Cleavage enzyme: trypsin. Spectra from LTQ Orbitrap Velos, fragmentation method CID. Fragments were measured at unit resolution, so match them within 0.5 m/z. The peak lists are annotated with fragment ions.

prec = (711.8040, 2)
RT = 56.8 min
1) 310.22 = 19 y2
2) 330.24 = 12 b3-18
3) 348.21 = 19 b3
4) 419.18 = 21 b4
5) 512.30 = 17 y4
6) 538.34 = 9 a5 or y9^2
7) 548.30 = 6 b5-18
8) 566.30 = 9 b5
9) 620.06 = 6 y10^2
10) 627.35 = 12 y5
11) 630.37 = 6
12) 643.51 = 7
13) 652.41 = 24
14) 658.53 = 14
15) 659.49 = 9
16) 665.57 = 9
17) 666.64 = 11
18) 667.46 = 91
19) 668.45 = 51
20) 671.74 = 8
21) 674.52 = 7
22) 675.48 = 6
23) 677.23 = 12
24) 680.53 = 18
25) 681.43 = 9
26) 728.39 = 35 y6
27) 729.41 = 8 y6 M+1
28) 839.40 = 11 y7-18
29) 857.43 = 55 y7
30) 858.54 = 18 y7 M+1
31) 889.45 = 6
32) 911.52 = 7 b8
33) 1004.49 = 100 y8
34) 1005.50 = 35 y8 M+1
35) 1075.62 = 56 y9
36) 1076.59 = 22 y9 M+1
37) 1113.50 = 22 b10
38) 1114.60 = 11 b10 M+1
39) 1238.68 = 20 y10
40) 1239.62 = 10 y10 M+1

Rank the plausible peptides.
1) SPYAFETDSDYK - 0.99

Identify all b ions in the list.
b3, b4, b5, b8 and b10.